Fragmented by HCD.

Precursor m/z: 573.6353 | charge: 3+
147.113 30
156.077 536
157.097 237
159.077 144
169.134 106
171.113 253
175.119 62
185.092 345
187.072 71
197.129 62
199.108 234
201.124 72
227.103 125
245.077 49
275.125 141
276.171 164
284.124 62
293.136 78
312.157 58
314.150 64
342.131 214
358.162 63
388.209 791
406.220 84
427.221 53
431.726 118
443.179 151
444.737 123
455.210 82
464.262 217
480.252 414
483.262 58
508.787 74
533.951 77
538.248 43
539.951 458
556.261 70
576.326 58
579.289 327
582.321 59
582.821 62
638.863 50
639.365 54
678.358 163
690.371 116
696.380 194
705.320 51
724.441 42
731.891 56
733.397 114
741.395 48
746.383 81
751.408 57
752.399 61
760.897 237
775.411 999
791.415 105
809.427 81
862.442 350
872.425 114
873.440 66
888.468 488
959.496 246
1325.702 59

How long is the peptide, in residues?
Length: 15 residues.

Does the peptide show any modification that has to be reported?
Negative.

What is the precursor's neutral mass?
1717.884 Da, calculated as (m/z − 1.00728) × 3.

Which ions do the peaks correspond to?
{"y1": 156.077, "y2": 293.136, "y3": 406.220, "y5": 576.326, "y6": 690.371, "y7": 791.415, "y8": 888.468, "y8++": 444.737, "y9++": 508.787, "y10++": 582.321, "y11++": 638.863, "y12++": 696.380, "y13++": 760.897, "y14++": 809.427, "y14+++": 539.951, "b2": 199.108, "b4": 443.179, "b5": 556.261, "y2-H2O": 275.125, "y3-H2O": 388.209, "b5-H2O": 538.248, "a2": 171.113, "internal-PED": 342.131, "internal-EDI": 358.162, "y10++ isotope": 582.821, "y11++ isotope": 639.365}

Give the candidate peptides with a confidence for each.
- TPEDIFKPTNGIIHH | 0.99